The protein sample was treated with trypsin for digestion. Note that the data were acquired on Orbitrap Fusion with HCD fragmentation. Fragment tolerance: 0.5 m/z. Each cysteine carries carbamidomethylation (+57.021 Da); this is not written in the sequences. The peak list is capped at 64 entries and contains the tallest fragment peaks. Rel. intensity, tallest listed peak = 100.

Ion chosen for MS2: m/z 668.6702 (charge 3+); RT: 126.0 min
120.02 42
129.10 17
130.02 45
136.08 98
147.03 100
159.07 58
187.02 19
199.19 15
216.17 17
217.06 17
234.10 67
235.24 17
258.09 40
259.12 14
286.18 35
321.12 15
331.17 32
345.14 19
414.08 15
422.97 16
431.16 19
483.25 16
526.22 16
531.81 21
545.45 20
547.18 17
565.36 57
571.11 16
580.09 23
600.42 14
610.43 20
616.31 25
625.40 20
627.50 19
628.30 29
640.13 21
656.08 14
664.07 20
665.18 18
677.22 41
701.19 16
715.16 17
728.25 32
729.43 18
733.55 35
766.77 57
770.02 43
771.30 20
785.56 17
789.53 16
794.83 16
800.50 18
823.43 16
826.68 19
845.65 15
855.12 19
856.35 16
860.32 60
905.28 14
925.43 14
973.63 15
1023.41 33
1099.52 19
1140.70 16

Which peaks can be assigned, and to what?
y1 147.03, y2 234.10, immonium W 159.07, a2 258.09, b2 286.18, b5 628.30, b6 715.16, y1-H2O 129.10, y2-H2O 216.17, y2-NH3 217.06, y5 547.18, b3 414.08, y3 321.12, b10²⁺ or a5 600.42

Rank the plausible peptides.
WVQTLSEQVQEELLSSQ - 0.99